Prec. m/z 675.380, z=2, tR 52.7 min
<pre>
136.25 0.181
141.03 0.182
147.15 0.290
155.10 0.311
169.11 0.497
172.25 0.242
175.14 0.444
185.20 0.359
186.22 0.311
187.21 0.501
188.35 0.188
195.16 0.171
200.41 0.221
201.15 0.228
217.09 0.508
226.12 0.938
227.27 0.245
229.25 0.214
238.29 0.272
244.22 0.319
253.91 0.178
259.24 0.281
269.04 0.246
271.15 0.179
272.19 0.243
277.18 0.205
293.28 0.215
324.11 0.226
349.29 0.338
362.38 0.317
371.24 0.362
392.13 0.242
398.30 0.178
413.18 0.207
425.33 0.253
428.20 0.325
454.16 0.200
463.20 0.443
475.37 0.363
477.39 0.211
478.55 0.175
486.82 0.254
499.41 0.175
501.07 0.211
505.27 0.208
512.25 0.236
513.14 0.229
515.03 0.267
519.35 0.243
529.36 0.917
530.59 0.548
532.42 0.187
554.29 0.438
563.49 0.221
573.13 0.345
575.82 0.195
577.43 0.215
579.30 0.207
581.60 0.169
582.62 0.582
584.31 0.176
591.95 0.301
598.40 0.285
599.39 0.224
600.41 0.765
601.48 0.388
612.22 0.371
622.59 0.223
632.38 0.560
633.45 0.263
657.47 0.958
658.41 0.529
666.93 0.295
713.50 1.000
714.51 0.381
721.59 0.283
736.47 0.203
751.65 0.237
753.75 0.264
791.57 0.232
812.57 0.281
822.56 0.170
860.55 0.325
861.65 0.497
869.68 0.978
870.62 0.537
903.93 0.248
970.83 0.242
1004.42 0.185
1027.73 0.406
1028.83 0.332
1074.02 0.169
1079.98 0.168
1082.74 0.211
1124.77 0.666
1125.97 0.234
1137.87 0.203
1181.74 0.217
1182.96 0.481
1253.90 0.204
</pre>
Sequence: PAGPGTGVIAGTVPR, 0.99
Mods: none | Elemental formula: C59H100N18O18 | Calculated monoisotopic mass: 1348.7463 Da | Matched intensity: 31% | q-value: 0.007 | Taxon: Deinococcus radiodurans | Order taken from the database: P1-A2, G5-T6, G11-T12
Explained peaks:
mz,ion
169.11,b(2)
175.14,y(1)
226.12,b(3)
272.19,y(2)
371.24,y(3)
463.20,b(6)-H2O
529.36,y(5)
600.41,y(6)
601.48,y(6) M+1
713.50,y(7)
714.51,y(7) M+1
812.57,y(8)
860.55,b(11)-H2O
869.68,y(9)
870.62,y(9) M+1
1027.73,y(11)
1028.83,y(11) M+1
1124.77,y(12)
1181.74,y(13)

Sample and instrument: Digest: trypsin. Fragmented by HCD. Fragment m/z values are accurate only to about 0.5.